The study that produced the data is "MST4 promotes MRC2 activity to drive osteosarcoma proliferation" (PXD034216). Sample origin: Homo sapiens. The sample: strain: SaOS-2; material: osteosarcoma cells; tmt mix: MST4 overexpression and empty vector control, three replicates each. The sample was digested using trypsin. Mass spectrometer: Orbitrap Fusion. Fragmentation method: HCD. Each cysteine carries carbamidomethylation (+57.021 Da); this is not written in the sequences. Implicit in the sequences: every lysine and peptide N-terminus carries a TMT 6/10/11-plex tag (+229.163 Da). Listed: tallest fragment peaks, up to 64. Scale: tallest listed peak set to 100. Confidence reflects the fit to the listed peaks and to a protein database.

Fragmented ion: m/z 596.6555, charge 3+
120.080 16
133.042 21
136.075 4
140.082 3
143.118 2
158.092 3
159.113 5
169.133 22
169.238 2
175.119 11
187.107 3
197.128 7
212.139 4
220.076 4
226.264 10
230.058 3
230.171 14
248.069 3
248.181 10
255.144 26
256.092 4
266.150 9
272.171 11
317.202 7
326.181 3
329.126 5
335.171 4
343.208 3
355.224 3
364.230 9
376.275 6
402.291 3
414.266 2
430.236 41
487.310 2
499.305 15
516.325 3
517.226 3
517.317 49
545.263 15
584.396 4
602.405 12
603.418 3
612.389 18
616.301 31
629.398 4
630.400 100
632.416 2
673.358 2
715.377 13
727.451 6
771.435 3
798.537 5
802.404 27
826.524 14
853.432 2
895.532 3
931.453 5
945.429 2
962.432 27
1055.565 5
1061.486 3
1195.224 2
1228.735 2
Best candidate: SLSLPVCSVADSAPR
Assignment confidence: firm, 99%
Modifications: only the fixed ones
Chemical formula: C73[13C]4H131N20[15N]O25S
Theoretical neutral mass: 1786.9450 Da
Mass error: -0.2 ppm
Matched intensity: 79%
Cleavages seen: 13 of 14
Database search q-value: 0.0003
Protein match: F-box/LRR-repeat protein 18 (FBXL18, Q96ME1)
Measured neutral mass: 1786.945 Da
Residues the ladder does not order: L2-S3
Assigned peaks: 630.400 [b4] | 517.317 [b3] | 430.236 [y4] | 616.301 [y6] | 962.432 [y9] | 802.404 [y8] | 255.144 [y2-NH3] | 169.133 [PV-CO internal] | 133.042 [imm C(cam)] | 612.389 [b4-H2O] | 545.263 [y5] | 499.305 [b3-H2O] | 826.524 [b6] | 230.171 [whole tag] | 715.377 [y7] | 602.405 [a4] | 175.119 [y1] | 272.171 [y2] | 317.202 [b1] | 197.128 [PV internal] | 727.451 [b5] | 159.113 [SV-CO internal] | 1055.565 [b8-H2O] | 220.076 [CS-CO internal] | 343.208 [y3] | 158.092 [y1-NH3] | 230.058 [CS-H2O internal] | 326.181 [y3-NH3] | 402.291 [a2] | 187.107 [SV internal] | 248.069 [CS internal] | 1061.486 [y10]